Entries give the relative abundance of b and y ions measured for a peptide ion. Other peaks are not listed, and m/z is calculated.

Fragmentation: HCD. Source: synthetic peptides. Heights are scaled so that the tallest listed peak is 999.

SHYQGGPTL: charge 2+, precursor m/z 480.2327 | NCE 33
132.102 455 y1
225.098 634 b2
233.150 75 y2
287.124 43 b5++
330.202 109 y3
388.162 355 b3
414.685 76 b8++
516.220 171 b4
573.242 149 b5
630.263 999 b6
828.363 119 b8

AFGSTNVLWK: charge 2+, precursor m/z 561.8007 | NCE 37
147.113 268 y1
219.113 482 b2
276.134 97 b3
333.192 805 y2
446.276 456 y3
545.345 128 y4
659.388 129 y5
760.435 172 y6
847.467 200 y7
904.489 999 y8
1051.557 34 y9

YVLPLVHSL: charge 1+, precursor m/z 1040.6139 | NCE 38
219.134 68 y2
263.139 999 b2
356.193 903 y3
376.223 185 b3
455.261 113 y4
473.276 402 b4
568.345 56 y5
586.360 54 b5
665.398 124 y6

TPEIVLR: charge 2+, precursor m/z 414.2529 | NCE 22
175.119 36 y1
199.108 112 b2
288.203 45 y2
315.203 10 y5++
328.150 54 b3
363.729 999 y6++
387.271 121 y3
441.234 26 b4
500.355 136 y4
540.303 9 b5
629.398 242 y5
653.387 3 b6
726.451 67 y6

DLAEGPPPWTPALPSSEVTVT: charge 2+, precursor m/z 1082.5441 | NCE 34
120.066 16 y1
219.134 103 y2
229.118 351 b2
300.155 261 b3
320.182 45 y3
429.198 83 b4
486.219 160 b5
583.272 999 b6
635.325 18 y6
680.325 141 b7
777.378 35 b8
819.409 226 y8
932.494 42 y9
963.457 199 b9
1064.505 460 b10
1100.583 110 y11
1232.595 80 b12
1345.679 188 b13
1442.731 17 b14

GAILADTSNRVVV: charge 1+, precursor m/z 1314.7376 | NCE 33
242.150 98 b3
355.234 76 b4
426.271 44 b5
472.324 65 y4
642.346 36 b7
673.399 32 y6
774.447 999 y7
889.474 63 y8
999.522 159 b10
1073.595 30 y10
1098.590 116 b11
1197.659 84 b12

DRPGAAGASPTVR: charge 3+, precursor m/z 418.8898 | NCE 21
175.119 25 y1
236.648 445 y4++
249.127 28 b5++
272.135 30 b2
274.187 18 y2
280.164 280 y5++
284.646 105 b6++
313.156 234 b7++
315.682 11 y6++
344.193 8 y7++
348.675 312 b8++
369.188 19 b3
375.235 85 y3
379.711 16 y8++
392.191 235 b9++
426.210 27 b4
440.717 4 b10++
472.288 999 y4
492.267 11 y11++
497.247 307 b5
559.320 465 y5
568.284 243 b6
625.305 473 b7
630.357 84 y6
687.378 145 y7
696.342 385 b8
758.416 12 y8
783.374 105 b9

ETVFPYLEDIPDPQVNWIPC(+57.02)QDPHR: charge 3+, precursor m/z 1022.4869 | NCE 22
175.119 16 y1
231.098 51 b2
330.166 306 b3
409.231 87 y3
455.203 384 y7++
477.234 252 b4
511.745 54 y8++
524.258 22 y4
574.287 15 b5
604.785 20 y9++
652.316 12 y5
661.807 51 y10++
711.341 24 y11++
737.350 33 b6
812.347 11 y6
823.896 244 y13++
850.435 89 b7
881.410 14 y14++
909.400 556 y7
929.936 411 y15++
979.477 41 b8
986.478 96 y16++
1043.992 117 y17++
1094.504 29 b9
1108.513 176 y18++
1165.055 102 y19++
1207.588 104 b10
1208.563 77 y9
1246.587 58 y20++
1295.113 999 y21++
1322.606 38 y10
1368.647 130 y22++
1419.668 41 b12
1644.779 8 b14
1646.786 42 y13
1743.848 6 b15
1857.891 11 b16
1858.865 23 y15